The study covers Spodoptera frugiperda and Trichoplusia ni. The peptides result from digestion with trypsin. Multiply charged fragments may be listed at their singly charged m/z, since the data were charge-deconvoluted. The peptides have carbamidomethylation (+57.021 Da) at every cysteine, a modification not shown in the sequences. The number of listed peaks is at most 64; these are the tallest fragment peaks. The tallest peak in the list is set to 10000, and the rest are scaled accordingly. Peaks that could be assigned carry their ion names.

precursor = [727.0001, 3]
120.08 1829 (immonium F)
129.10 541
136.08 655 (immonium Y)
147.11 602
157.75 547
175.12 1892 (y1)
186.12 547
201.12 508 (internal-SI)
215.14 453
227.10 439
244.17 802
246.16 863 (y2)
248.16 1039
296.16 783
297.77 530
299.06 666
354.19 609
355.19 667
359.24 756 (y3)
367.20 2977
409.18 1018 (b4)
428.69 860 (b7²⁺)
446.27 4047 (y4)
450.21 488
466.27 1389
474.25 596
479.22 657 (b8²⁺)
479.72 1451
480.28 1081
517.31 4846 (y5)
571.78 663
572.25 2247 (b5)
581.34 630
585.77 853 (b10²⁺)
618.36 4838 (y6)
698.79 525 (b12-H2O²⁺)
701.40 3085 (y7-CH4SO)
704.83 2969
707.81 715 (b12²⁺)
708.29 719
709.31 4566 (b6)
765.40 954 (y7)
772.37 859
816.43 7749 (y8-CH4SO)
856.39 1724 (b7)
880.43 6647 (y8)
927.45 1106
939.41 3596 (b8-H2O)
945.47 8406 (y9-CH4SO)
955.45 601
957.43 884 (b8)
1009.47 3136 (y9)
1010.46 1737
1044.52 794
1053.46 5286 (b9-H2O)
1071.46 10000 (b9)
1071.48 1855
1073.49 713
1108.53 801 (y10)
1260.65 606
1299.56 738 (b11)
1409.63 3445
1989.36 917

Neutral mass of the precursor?
2177.978 Da, the result of (m/z minus 1.00728) times 3.

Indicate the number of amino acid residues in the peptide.
It contains 19 residues.

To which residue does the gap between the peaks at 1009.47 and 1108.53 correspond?
The two peaks differ by 99.06; this matches valine (V), residue mass 99.07.

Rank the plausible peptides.
N[Deamidated]GVHYHFTNVEDM[Oxidation]TASIAR
Reliability: almost certain, 98%

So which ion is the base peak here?
m/z: 1071.46 | Ion: b9 | Description: the first 9 residues (NGVHYHFTN), charge 1+